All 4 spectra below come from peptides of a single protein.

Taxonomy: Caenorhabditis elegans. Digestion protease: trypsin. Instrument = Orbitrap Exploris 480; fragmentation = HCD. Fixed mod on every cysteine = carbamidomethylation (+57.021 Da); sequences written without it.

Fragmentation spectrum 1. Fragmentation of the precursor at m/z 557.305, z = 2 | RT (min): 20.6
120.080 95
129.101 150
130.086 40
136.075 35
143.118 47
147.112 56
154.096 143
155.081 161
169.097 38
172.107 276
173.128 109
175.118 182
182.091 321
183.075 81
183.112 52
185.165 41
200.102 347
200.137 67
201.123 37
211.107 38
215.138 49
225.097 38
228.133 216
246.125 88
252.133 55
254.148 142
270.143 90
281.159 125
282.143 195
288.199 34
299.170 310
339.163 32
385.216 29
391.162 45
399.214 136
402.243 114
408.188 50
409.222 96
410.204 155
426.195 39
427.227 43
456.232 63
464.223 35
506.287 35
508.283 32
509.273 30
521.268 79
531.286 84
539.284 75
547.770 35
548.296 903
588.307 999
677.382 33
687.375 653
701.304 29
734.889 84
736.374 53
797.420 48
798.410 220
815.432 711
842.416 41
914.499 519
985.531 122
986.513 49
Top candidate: QAVQVGENIR (0.99)
Marked peaks:
y5 588.307
precursor-18^2 548.296
y7 815.432
y6 687.375
y8 914.499
b2 200.102
b2-18 182.091
b3 299.170
a2 172.107
y7-17 798.410
internal-VQ 228.133
b3-17 282.143
y1 175.118
b4-17 410.204
y7-18^2 399.214
b3-18 281.159
y9 985.531
y3 402.243
b4-18 409.222
y4 531.286
b2-17 183.075
internal-VQ-28 200.137
y7-18 797.420
b4 427.227
y2 288.199
b5-18 508.283
b5-17 509.273
y3-17 385.216

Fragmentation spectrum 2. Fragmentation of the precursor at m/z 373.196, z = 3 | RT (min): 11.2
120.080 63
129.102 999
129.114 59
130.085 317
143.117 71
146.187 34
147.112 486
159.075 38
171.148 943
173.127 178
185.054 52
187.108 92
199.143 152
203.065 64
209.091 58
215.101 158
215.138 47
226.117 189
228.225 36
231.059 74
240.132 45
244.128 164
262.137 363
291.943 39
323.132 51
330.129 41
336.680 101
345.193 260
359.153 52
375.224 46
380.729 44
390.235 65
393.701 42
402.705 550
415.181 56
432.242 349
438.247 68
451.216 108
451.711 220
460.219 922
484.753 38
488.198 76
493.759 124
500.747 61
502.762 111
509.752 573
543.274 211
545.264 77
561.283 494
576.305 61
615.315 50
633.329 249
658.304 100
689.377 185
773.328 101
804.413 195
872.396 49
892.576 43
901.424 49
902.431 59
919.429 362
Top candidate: VVDDKEGLDK (0.99)
Marked peaks:
y1-18 129.102
a2 171.148
y8^2 460.219
y9^2 509.752
y7^2 402.705
y5 561.283
y1 147.112
y2 262.137
y8 919.429
y4 432.242
y1-17 130.085
y6^2 345.193
y8-17^2 451.711
y5-18 543.274
y7 804.413
y6 689.377
y2-18 244.128
internal-VD 215.101
b2 199.143
y8-18^2 451.216
y6-17^2 336.680
internal-VD-28 187.108
internal-DDKE 488.198
internal-DD 231.059
internal-DD-28 203.065
y9-18^2 500.747
internal-EGLD 415.181
internal-DDK 359.153
y8-18 901.424
y3 375.224
y7-18^2 393.701
internal-VDD 330.129

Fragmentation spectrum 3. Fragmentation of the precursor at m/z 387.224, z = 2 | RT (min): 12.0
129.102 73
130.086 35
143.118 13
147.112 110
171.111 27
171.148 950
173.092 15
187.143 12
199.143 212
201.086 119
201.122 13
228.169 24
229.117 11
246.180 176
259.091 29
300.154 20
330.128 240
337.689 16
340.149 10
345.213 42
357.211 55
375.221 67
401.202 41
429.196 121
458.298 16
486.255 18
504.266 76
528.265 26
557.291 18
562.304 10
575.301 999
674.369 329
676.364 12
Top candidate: VVAEEVK (0.99)
Marked peaks:
y5 575.301
a2 171.148
y6 674.369
internal-AEE 330.128
b2 199.143
y2 246.180
internal-VAEE 429.196
internal-AE 201.086
y1 147.112
y4 504.266
y1-18 129.102
y3 375.221
y3-18 357.211
y1-17 130.086
internal-EE 259.091
internal-VA 171.111
b5 528.265
y2-18 228.169
internal-VAE 300.154
y5-18 557.291
y4-18 486.255
y6^2 337.689
internal-AE-28 173.092
internal-VA-28 143.118
internal-EV-28 201.122
internal-EV 229.117

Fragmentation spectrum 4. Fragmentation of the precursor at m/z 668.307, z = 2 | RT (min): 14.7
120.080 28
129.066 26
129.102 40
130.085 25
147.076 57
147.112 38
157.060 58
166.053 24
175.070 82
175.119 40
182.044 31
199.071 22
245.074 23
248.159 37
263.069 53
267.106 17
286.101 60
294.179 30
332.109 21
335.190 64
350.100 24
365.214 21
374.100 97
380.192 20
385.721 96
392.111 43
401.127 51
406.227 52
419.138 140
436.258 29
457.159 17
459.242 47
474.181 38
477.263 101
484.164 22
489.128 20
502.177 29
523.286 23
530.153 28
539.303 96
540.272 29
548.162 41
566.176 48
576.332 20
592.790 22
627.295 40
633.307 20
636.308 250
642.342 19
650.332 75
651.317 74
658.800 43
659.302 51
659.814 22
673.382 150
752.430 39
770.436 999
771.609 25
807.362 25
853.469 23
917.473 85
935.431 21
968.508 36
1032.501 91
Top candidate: SSEDM[+15.9949]PPVAASTK (0.99)
Marked peaks:
y8 770.436
precursor-64^2 636.308
y7 673.382
b4 419.138
y5 477.263
internal-EDM[+15.9949]-18 374.100
y8^2 385.721
y10 1032.501
y9 917.473
b2 175.070
y3 335.190
b3-18 286.101
b2-18 157.060
a2 147.076
internal-DM[+15.9949] 263.069
y4 406.227
b4-18 401.127
precursor-18^2 659.302
b5 566.176
y9^2 459.242
internal-EDM[+15.9949] 392.111
b5-18 548.162
y1-18 129.102
y8-18 752.430
y1 147.112
y2 248.159
internal-PPV 294.179
b5-64 502.177
y1-17 130.085
internal-PPVAAS 523.286
y9-64 853.469
internal-ED 245.074
internal-SED 332.109
internal-PPVA 365.214
y6 576.332

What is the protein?
MoaB/Mog domain-containing protein (moc-1, G5EGH2).

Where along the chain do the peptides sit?
VVAEEVK (47-53), SSEDMPPVAASTK (54-66), QAVQVGENIR (141-150), VVDDKEGLDK (240-249).

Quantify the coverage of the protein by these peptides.
The covered part amounts to 40 of 435 residues (9%).